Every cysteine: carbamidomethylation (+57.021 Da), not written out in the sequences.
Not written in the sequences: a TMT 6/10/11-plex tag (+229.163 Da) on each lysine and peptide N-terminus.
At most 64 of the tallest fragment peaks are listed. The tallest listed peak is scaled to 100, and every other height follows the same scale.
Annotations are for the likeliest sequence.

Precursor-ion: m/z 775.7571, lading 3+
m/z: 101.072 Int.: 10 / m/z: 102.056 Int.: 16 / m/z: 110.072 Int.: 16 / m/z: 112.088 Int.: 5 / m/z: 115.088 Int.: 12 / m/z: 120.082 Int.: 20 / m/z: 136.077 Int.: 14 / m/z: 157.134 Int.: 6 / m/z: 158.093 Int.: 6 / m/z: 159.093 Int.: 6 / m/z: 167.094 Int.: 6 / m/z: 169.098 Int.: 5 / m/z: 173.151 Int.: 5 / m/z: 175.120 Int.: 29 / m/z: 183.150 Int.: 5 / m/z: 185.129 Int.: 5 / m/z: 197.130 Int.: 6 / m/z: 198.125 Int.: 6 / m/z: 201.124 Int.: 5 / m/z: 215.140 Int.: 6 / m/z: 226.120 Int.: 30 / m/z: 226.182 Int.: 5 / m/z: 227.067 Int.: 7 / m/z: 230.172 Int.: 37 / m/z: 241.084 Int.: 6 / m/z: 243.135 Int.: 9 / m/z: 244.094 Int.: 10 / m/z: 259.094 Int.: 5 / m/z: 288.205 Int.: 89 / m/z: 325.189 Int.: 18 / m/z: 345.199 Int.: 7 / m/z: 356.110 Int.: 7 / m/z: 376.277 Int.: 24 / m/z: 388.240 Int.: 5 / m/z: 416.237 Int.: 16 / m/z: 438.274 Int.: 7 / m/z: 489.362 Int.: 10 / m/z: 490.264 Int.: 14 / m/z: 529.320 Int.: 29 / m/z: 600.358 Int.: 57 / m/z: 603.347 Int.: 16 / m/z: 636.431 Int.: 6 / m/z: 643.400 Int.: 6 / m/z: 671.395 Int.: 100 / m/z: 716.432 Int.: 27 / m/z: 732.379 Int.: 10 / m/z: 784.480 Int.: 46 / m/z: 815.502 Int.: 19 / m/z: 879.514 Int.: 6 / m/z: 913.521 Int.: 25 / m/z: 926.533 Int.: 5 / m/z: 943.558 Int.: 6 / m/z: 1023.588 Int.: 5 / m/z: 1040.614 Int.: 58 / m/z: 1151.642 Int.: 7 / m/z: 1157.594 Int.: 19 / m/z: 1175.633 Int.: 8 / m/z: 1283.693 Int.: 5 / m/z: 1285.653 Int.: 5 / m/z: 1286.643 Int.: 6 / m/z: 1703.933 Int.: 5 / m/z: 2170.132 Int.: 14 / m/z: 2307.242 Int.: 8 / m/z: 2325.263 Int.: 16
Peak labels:
175.120	y1 +R
288.205	y2 +I
490.264	y4 +SD
603.347	y5 +I
716.432	y6 +L
815.502	y7 +V
943.558	y8 +Q
1040.614	y9 +P
1283.693	y11 +DQ
345.199	b1 +D
416.237	b2 +A
529.320	b3 +L
600.358	b4 +A
671.395	b5 +A
784.480	b6 +L
913.521	b7 +E
1157.594	b9 +ED
1285.653	b10 +Q
158.093	y1-NH3
926.533	y8-NH3
1023.588	y9-NH3
1151.642	y10-NH3
388.240	a2
643.400	a5
2325.263	prec
157.134	internal AL-CO
185.129	internal AL
198.125	internal QP-CO
201.124	internal IS
215.140	internal LE-CO
226.120	internal QP
241.084	internal EE-H2O
243.135	internal LE
244.094	internal DQ
259.094	internal EE
325.189	internal PQV
438.274	internal PQVL
101.072	Imm-Q
102.056	Imm-E
112.088	Imm-R-NH3
230.172	intact tag
Best candidate: DALAALEEDQPQVLISDIR, probability 99%
Modified residues: only the fixed ones; Molecular formula: C98[13C]4H170N25[15N]O35; Cleavages seen: 17 of 18; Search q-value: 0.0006; Protein: DNA-binding transcriptional regulator NtrC (ntrC, Q0K993); Protein's organism: Cupriavidus necator; Measured neutral mass: 2324.249 Da; Order not fixed by the main ion series: S16-D17

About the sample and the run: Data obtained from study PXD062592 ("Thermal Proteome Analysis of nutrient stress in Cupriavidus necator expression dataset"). Derived from Cupriavidus necator H16. Conditions of this sample: strain: H16; material: cells. Protease used: trypsin. MS instrument: Q Exactive. Fragments with a clear isotope pattern were recalculated as singly charged ions.